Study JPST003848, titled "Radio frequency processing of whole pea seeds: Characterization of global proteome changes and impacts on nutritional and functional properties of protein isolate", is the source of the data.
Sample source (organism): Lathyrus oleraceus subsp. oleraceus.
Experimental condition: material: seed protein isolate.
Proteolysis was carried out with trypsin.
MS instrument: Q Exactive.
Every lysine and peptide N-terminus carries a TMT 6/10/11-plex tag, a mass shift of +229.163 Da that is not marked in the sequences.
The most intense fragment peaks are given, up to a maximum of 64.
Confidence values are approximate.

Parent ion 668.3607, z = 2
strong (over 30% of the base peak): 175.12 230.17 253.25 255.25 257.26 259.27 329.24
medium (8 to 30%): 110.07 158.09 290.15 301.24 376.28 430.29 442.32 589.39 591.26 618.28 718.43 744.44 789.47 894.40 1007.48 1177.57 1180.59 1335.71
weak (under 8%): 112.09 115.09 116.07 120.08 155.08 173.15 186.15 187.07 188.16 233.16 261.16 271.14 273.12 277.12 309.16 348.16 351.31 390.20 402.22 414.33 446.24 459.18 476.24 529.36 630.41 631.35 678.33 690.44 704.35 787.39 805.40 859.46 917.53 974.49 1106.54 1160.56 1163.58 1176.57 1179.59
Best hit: VIFEAAGEDR [high]
Calculated mass: 1334.7033 Da; Precursor error: +2.6 ppm; Explained intensity: 42%; Bonds covered: 8 of 9; Organism: Pisum sativum; Observed mass: 1334.707 Da; Order taken from the database: A6-G7
Peak identities: 112.09 [Imm-R-NH3], 120.08 [Imm-F], 158.09 [y1-NH3], 175.12 [y1], 230.17 [intact tag], 273.12 [y2-NH3], 290.15 [y2], 301.24 [a1], 329.24 [b1], 348.16 [internal FEA], 390.20 [internal IFE], 414.33 [a2], 442.32 [b2], 459.18 [y4-NH3], 589.39 [b3], 618.28 [y6], 690.44 [a4], 718.43 [b4], 789.47 [b5], 894.40 [y8], 917.53 [b7], 1007.48 [y9], 1335.71 [precursor]